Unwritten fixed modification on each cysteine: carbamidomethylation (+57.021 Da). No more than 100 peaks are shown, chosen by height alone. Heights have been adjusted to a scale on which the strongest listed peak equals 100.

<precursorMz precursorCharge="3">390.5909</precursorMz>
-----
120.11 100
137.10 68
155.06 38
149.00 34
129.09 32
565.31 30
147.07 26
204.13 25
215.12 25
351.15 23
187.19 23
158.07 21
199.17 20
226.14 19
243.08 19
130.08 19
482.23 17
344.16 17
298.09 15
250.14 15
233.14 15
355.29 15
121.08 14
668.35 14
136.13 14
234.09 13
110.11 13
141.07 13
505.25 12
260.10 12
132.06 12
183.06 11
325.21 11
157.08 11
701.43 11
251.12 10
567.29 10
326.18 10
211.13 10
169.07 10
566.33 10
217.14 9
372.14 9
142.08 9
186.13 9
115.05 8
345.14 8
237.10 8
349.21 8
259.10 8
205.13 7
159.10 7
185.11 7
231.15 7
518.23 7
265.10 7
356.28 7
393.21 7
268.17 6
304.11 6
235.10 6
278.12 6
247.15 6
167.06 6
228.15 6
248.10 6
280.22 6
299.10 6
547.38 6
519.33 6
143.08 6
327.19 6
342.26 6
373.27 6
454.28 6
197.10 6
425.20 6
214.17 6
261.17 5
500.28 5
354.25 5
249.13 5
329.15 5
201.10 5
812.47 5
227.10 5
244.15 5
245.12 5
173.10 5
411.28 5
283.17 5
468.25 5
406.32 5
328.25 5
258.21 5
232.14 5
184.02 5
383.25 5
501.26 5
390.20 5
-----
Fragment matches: none made
Putative peptide: unknown
Observed mass: 1168.751 Da

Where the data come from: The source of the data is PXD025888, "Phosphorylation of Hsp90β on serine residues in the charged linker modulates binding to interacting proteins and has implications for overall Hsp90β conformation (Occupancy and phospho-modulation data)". Origin (species): Homo sapiens. Spectrometer: Orbitrap Fusion. MS2 resolution: low (0.5 m/z tolerance).